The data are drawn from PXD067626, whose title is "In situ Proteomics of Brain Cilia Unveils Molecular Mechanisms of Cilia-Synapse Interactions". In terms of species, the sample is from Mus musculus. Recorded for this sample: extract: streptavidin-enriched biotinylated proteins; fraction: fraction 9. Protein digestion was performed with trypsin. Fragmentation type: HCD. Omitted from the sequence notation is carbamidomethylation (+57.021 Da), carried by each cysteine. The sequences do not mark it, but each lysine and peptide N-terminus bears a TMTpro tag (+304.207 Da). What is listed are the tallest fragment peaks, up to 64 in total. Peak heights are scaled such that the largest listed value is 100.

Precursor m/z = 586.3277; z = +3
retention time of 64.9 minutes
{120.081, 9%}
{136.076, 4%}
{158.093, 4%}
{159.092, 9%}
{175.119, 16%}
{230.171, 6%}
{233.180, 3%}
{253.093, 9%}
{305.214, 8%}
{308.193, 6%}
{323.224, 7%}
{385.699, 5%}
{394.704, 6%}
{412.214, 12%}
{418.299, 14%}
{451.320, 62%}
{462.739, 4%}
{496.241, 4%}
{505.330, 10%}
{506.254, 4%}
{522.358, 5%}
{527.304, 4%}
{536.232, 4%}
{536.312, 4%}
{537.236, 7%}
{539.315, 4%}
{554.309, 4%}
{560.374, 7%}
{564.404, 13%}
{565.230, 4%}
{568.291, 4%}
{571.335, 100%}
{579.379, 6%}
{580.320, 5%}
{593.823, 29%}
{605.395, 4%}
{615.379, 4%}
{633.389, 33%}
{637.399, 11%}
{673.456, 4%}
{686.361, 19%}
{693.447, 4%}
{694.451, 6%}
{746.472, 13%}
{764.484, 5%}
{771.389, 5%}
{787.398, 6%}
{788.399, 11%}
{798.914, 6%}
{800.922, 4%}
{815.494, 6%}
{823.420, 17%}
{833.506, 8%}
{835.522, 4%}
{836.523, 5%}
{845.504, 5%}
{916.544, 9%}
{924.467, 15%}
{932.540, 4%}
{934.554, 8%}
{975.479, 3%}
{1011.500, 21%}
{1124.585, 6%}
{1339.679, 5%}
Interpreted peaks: 158.093 y1-NH3+, 159.092 W immonium, 175.119 y1+, 253.093 HD internal, 305.214 cleaved tag, 412.214 y6++, 418.299 b1+, 462.739 y7++, 505.330 b2+, 506.254 y8++, 527.304 b7-H2O++, 536.312 b7++, 554.309 y4-NH3+, 571.335 y4+, 580.320 prec-H2O+++, 593.823 b8++, 605.395 a3+, 615.379 b3-H2O+, 633.389 b3+, 686.361 y5+, 746.472 b4+, 815.494 b5-H2O+, 823.420 y6+, 833.506 b5+, 916.544 b6-H2O+, 924.467 y7+, 934.554 b6+, 1011.500 y8+, 1124.585 y9+, 1339.679 y11+
Best match: LSQLSTHDPLWR
Match confidence: 99%
Other contenders: nothing close
Molecular formula: C73[13C]7H126N20[15N]2O22
Monoisotopic mass: 1755.9593 Da
Precursor error: +1.1 ppm
Explained intensity: 62%
Backbone bonds with an ion: 9 of 11
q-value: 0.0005
Taxon: Mus musculus
Precursor neutral mass: 1755.961 Da
Order taken from the database: P9-W11